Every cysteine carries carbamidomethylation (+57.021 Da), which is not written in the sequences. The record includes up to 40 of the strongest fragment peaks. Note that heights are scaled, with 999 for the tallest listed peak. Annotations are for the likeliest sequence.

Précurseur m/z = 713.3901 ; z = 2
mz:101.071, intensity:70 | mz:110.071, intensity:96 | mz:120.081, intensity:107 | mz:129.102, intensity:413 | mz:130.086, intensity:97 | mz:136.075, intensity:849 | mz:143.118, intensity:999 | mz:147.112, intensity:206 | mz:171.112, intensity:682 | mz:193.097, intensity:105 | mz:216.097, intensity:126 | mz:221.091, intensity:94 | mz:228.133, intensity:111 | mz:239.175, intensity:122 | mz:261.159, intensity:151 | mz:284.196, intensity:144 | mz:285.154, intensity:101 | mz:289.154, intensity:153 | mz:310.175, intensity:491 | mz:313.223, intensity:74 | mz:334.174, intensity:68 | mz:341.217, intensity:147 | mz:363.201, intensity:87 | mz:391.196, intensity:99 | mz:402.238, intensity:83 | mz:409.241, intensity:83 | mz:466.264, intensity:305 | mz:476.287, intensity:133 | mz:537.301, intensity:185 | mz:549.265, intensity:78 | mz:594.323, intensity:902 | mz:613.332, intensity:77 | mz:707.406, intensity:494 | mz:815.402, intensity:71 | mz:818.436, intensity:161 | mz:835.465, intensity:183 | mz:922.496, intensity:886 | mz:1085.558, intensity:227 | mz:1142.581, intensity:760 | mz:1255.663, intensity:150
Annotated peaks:
147.112	y1 +K
310.175	y2 +Y
409.241	y3 +V
466.264	y4 +G
537.301	y5 +A
594.323	y6 +G
707.406	y7 +I
835.465	y8 +Q
922.496	y9 +S
1085.558	y10 +Y
1142.581	y11 +G
1255.663	y12 +L
171.112	b2 +GI
284.196	b3 +L
341.217	b4 +G
129.102	y1-H2O
130.086	y1-NH3
818.436	y8-NH3
143.118	a2
313.223	a4
193.097	internal GY-CO
216.097	internal SQ
221.091	internal GY
228.133	internal AGV
285.154	internal GAGV
334.174	internal LGY
391.196	internal AGVY
101.071	imm Q
136.075	imm Y
Rank 1: GILGYSQIGAGVYK, 99%
Mods: none | Share of listed intensity explained: 89% | Neutral mass: 1424.766 Da | Order not shown by the fragments: G1-I2

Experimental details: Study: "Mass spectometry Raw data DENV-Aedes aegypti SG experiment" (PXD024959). Species listed for the study: Aedes aegypti and Dengue virus. Proteins were digested with trypsin.